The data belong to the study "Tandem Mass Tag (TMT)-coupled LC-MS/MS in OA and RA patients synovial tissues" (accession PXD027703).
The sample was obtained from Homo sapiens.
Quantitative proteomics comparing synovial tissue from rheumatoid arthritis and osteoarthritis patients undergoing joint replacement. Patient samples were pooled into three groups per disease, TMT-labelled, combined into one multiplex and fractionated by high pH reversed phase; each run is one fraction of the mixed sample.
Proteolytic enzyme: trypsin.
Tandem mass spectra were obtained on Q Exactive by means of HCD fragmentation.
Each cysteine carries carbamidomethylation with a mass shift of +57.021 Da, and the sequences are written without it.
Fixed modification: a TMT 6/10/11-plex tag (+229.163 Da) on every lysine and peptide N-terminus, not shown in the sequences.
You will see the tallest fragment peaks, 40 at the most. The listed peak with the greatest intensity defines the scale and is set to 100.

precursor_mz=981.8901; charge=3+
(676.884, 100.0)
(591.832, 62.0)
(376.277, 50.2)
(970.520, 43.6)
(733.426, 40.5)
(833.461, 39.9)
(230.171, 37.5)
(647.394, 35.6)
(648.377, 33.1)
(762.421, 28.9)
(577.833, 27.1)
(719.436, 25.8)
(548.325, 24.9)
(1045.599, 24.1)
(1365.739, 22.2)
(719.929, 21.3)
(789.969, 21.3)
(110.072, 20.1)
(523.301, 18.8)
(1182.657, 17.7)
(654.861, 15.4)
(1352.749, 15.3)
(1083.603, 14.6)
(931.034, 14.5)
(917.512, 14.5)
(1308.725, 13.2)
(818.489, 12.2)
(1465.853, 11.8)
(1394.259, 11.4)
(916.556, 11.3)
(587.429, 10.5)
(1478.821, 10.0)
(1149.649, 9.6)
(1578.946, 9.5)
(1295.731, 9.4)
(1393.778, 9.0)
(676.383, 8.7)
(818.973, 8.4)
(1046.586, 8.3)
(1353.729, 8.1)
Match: KAEEEHLGILGPQLHADVGDK
Estimated confidence: confident, 99%
PTMs: only the fixed ones; Formula: C122[13C]12H218N31[15N]3O39; Precursor error: +1.7 ppm; Matched intensity: 79%; Bonds covered: 16 of 20; Observed mass: 2942.648 Da
Fragment annotation:
(676.884, 100.0) (b8++)
(591.832, 62.0) (b6++)
(376.277, 50.2) (y1)
(970.520, 43.6) (y7)
(733.426, 40.5) (b9++)
(833.461, 39.9) (y6)
(230.171, 37.5) (whole tag)
(647.394, 35.6) (y4)
(648.377, 33.1) (b7++)
(762.421, 28.9) (y5)
(577.833, 27.1) (unknown)
(719.436, 25.8) (unknown)
(548.325, 24.9) (y3)
(1045.599, 24.1) (b5)
(1365.739, 22.2) (y11)
(719.929, 21.3) (unknown)
(789.969, 21.3) (b10++)
(110.072, 20.1) (Imm-H)
(523.301, 18.8) (b5++)
(1182.657, 17.7) (b6)
(654.861, 15.4) (y10++)
(1352.749, 15.3) (unknown)
(1083.603, 14.6) (y8)
(931.034, 14.5) (b13++)
(917.512, 14.5) (unknown)
(1308.725, 13.2) (y10)
(818.489, 12.2) (unknown)
(1465.853, 11.8) (b9)
(1394.259, 11.4) (unknown)
(916.556, 11.3) (b4)
(587.429, 10.5) (b1)
(1478.821, 10.0) (y12)
(1149.649, 9.6) (unknown)
(1578.946, 9.5) (unknown)
(1295.731, 9.4) (b7)
(1393.778, 9.0) (unknown)
(676.383, 8.7) (unknown)
(818.973, 8.4) (unknown)
(1046.586, 8.3) (unknown)
(1353.729, 8.1) (unknown)